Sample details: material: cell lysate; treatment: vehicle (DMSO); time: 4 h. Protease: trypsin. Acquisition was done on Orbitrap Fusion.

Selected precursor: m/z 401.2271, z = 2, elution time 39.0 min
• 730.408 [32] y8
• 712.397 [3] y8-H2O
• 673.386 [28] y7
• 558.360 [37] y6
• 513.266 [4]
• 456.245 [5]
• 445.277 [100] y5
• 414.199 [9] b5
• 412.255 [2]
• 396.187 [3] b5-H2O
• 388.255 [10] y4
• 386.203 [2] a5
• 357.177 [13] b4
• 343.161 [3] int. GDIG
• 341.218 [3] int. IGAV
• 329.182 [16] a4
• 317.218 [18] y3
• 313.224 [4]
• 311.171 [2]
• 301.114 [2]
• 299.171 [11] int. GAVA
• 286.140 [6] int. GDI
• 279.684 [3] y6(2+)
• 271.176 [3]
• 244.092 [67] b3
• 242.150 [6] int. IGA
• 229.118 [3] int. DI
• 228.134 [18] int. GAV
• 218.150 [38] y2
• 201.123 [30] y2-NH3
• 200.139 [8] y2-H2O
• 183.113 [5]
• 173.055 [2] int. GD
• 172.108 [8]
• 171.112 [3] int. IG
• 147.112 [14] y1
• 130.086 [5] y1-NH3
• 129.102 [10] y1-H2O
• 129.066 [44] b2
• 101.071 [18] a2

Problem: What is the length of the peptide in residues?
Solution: 9 residues in total.

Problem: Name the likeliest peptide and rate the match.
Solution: {"AGDIGAVAK": 0.99}

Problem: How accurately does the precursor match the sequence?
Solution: m/z (calc) = 401.2269; error = +0.5 ppm.

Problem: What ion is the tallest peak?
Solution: m/z 445.277 is assigned as y5, that is, the last 5 residues (GAVAK), charge 1+.

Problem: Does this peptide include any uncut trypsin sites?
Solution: Count: 0.

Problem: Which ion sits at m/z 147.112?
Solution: m/z 147.112 is y1: the last residue (K), charge 1+.